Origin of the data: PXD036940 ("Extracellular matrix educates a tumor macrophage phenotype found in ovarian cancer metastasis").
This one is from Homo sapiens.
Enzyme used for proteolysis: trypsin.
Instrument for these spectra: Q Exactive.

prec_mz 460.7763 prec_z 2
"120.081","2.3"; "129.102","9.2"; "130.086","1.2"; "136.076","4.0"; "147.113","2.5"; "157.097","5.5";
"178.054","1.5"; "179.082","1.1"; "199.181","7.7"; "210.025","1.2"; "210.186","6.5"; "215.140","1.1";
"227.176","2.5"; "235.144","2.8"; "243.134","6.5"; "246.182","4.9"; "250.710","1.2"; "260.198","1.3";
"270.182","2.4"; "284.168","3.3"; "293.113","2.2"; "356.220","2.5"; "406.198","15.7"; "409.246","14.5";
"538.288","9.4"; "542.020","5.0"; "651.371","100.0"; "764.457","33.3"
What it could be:
- RLLEYVK - fairly confident
Chemical formula: C43H73N11O11 | Calculated monoisotopic mass: 919.5491 Da | Bonds covered: 6 of 6 | Organism: Homo sapiens
Fragment annotation:
y(5): 651.371
y(6): 764.457
internal LEY: 406.198
y(3): 409.246
y(4): 538.288
y(1)-H2O: 129.102
internal LL-CO: 199.181
internal LE: 243.134
y(2): 246.182
immonium Y: 136.076
internal LL: 227.176
internal LLE: 356.220
y(1): 147.113
internal EY: 293.113
y(1)-NH3: 130.086
internal LE-CO: 215.140